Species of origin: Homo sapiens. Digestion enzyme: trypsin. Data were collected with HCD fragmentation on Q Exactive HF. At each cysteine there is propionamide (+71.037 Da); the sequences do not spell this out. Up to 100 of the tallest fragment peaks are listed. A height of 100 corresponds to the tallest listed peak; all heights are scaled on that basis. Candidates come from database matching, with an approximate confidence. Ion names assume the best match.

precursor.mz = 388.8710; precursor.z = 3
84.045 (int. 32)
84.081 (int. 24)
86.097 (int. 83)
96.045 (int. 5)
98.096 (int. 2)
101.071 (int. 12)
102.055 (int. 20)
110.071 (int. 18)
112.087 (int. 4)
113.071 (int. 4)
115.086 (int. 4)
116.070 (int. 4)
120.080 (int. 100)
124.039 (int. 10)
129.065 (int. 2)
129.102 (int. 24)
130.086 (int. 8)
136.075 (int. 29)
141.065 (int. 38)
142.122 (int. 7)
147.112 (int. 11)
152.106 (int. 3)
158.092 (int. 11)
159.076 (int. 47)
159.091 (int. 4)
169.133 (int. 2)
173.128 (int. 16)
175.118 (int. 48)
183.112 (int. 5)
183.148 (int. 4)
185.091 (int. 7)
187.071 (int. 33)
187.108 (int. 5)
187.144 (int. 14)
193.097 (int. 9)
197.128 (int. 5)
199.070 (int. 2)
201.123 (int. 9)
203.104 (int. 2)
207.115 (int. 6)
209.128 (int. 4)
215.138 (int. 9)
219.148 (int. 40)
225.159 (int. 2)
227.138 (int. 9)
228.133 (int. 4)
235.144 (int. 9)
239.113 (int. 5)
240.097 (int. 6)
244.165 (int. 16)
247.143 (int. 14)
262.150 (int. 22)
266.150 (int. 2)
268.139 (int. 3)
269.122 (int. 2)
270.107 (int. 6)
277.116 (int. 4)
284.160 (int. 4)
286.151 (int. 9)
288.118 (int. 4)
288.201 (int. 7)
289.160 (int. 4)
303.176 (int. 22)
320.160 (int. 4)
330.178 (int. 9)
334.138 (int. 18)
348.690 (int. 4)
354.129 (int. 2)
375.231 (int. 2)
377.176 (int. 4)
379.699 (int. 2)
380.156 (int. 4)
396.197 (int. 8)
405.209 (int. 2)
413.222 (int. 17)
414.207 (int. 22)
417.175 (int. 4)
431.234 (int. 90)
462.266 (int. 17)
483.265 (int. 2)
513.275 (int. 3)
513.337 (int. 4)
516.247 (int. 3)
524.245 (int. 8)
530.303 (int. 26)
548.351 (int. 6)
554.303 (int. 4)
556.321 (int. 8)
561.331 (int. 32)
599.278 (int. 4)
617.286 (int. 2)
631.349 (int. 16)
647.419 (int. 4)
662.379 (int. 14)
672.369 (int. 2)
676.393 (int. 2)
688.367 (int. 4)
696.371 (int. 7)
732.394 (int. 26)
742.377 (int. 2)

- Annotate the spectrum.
  175.118 = y1, 303.176 = y2, 431.234 = y3, 530.303 = y4, 631.349 = y5, 732.394 = y6, 187.071 = b2, 334.138 = b3, 158.092 = y1-NH3, 286.151 = y2-NH3, 413.222 = y3-H2O, 414.207 = y3-NH3, 513.275 = y4-NH3, 516.247 = b5-H2O, 617.286 = b6-H2O, 159.076 = a2, 84.045 = imm E-H2O, 101.071 = imm Q, 102.055 = imm E, 112.087 = imm R-NH3, 120.080 = imm F

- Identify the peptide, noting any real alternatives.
  GEFVTTVQQR (firm)

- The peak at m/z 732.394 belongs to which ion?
  m/z 732.394 corresponds to y6, i.e. the last 6 residues (TTVQQR), charge 1+.

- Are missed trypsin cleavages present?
  Missed sites: 0.

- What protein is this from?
  Malate dehydrogenase, cytoplasmic (MDH1, P40925), residues 221 to 230.